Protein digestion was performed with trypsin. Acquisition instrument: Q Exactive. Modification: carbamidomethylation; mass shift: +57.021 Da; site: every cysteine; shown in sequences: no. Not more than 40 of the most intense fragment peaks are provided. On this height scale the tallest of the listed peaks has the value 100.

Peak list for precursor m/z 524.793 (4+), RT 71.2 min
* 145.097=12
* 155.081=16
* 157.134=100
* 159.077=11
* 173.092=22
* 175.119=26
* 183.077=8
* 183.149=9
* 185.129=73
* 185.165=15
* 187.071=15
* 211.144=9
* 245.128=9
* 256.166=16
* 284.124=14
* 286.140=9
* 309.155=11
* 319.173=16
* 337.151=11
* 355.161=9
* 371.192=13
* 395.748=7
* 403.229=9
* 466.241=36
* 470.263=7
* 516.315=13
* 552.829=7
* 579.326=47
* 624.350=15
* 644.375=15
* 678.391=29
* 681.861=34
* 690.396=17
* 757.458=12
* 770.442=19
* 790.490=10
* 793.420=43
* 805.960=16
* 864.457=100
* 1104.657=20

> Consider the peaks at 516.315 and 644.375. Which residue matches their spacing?
The step is 128.060; glutamine (Q) has residue mass 128.059 and matches it.

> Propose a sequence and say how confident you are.
EATALAALNHPHIIQIIDR
Reliability: highly likely, 90%

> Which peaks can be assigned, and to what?
175.119 y1 +R | 403.229 y3 +ID | 516.315 y4 +I | 644.375 y5 +Q | 757.458 y6 +I | 1104.657 y9 +PHI | 552.829 y9^2+ | 770.442 y13^2+ | 805.960 y14^2+ +A | 183.077 b2-H2O | 284.124 b3-H2O | 355.161 b4-H2O | 173.092 a2 | 256.166 int ALA | 470.263 int QIID

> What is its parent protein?
Serine/threonine protein kinase (MXAN_3955, Q1D5D8), residues 196 to 214.

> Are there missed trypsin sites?
No site was missed.

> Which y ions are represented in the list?
y1, y3, y4, y5, y6, y9, y13 and y14.

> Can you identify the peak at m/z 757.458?
m/z 757.458, ion y6, the last 6 residues (IQIIDR), charge 1+.